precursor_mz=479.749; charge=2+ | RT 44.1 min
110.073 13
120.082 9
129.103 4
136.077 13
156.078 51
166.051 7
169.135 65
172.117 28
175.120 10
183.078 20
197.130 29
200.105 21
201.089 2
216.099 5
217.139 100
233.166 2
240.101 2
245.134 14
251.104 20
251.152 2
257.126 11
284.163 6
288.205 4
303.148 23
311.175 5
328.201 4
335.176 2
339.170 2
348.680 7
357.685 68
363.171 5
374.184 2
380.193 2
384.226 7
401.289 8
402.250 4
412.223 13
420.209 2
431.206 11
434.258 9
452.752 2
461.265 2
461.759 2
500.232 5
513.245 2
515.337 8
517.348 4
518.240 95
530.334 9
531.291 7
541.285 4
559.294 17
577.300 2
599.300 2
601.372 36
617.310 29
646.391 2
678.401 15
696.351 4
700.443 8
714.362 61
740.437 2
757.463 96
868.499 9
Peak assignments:
- y1 +H, 156.078
- y2 +F, 303.148
- y3 +A, 374.184
- y4 +G, 431.206
- y5 +S, 518.240
- y6 +V, 617.310
- y7 +P, 714.362
- y7++, 357.685
- b2 +ML, 245.134
- y5-H2O, 500.232
- y6-H2O, 599.300
- y7-H2O, 696.351
- y7-H2O++, 348.680
- a2, 217.139
- internal PV-CO, 169.135
- internal PV, 197.130
- internal SGA, 216.099
- internal PVS, 284.163
- internal SGAF, 363.171
- internal PVSGA, 412.223
- internal PVSGAF, 559.294
- immonium H, 110.073
- immonium F, 120.082
Matches:
  MLPVSGAFH (prob. 99%)
Modified residues: none | From protein: Malonyl-CoA-acyl carrier protein transacylase, mitochondrial (MCAT, Q8IVS2) | Residues: 262-270 | Taxon: Homo sapiens | Residues whose order the peaks leave open: M1-L2

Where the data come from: organism=Homo sapiens. Precursors were fragmented using HCD.